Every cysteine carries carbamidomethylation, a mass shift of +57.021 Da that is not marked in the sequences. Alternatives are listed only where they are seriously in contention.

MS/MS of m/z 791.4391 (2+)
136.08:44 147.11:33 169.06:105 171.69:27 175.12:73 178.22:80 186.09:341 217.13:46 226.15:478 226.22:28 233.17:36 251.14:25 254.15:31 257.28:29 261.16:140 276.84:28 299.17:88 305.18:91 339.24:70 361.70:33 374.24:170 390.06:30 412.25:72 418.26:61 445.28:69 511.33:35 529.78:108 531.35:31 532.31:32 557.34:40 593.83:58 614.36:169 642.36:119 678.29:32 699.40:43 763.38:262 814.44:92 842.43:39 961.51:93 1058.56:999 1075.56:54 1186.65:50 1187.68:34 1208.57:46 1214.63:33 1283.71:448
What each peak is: 175.12 = y1; 557.34 = y5; 614.36 = y6; 814.44 = y8; 961.51 = y9; 1058.56 = y10; 529.78 = y10++; 1186.65 = y11; 593.83 = y11++; 1283.71 = y12; 642.36 = y12++; 186.09 = b2; 299.17 = b3; 169.06 = b2-NH3; 226.15 = internal PK; 339.24 = internal LPK
Call: GQLPKPFAEGPLATR
Reliability: 99%
Modified residues: none
Error: -2.4 ppm
Explained intensity: 66%
Bond coverage: 9 of 14
Precursor neutral mass: 1580.864 Da

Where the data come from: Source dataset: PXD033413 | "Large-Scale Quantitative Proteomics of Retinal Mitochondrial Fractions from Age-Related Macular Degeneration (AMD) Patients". Source organism: Homo sapiens. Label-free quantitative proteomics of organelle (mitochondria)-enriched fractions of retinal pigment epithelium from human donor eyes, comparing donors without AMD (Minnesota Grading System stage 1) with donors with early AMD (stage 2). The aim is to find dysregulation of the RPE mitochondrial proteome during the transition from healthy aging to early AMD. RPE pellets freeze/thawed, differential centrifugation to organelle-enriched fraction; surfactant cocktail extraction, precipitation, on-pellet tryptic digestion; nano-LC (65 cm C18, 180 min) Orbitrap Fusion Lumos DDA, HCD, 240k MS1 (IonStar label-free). Recorded for this sample: material: retinal pigment epithelium, organelle-enriched fraction; clinical group: early AMD (Minnesota Grading System stage 2). Protease: trypsin. Which instrument? Orbitrap Fusion Lumos.